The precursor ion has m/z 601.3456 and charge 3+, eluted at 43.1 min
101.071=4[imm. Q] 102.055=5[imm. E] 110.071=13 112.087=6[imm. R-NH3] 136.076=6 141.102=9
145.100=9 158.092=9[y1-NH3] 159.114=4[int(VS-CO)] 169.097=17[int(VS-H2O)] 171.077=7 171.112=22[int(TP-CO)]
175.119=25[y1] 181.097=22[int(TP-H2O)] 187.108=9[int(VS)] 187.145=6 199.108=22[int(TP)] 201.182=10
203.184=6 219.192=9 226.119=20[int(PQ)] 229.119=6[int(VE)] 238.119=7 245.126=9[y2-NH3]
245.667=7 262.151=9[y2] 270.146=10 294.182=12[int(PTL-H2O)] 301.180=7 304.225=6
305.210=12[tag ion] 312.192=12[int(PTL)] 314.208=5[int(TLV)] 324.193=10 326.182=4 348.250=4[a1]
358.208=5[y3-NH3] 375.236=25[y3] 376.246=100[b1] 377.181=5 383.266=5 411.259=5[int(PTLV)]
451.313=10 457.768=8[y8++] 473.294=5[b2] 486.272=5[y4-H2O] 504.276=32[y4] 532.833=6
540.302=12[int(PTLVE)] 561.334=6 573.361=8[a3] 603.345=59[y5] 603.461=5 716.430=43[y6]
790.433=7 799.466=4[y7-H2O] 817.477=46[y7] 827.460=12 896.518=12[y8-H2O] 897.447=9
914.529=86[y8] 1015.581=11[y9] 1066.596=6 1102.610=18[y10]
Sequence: (+304.21)-APQVSTPTLVEISR, 99%
PTMs: an iTRAQ 8-plex tag on the N-terminus
Formula: C72[13C]7H136N21[15N]O25
Backbone bonds with an ion: 12 of 13
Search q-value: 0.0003

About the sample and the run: The specimen is from Capra hircus. Sample details: strain: Anhui white goat; material: ovary; itraq mix: prepubertal and pubertal ovaries. Digestion protease: trypsin. Instrument | Q Exactive HF.